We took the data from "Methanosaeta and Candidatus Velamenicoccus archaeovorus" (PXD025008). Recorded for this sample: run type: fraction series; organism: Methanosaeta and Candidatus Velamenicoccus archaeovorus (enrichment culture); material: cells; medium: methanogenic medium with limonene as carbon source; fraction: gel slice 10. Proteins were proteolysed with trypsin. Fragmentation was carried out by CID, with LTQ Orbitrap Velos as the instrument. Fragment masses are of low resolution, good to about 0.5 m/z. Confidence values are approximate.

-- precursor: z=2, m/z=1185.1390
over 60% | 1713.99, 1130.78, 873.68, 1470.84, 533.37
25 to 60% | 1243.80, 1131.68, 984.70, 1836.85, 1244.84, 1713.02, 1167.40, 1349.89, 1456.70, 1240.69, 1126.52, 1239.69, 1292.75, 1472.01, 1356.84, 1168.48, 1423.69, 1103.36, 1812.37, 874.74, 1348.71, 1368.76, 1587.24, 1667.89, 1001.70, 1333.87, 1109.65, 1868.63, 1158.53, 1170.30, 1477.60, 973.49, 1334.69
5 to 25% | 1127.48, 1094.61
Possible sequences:
1. ITDVEVNQNIIEQGLGIWSLK: 0.90
Mods: none; Formula: C106H173N27O34; Matched intensity: 49%; Precursor neutral mass: 2368.263 Da; Stretches of unproven order: I1-V6, N7-Q8, G14-I17, W18-K21
Assignments:
- y4, 533.37
- y8, 873.68
- y8 iso1, 874.74
- y9, 1001.70
- b10-17, 1109.65
- b10, 1126.52
- b10 iso1, 1127.48
- y10, 1130.78
- y10 iso1, 1131.68
- b11, 1239.69
- y11, 1243.80
- y11 iso1, 1244.84
- y12, 1356.84
- b12, 1368.76
- y13, 1470.84
- y13 iso1, 1472.01
- y15, 1713.02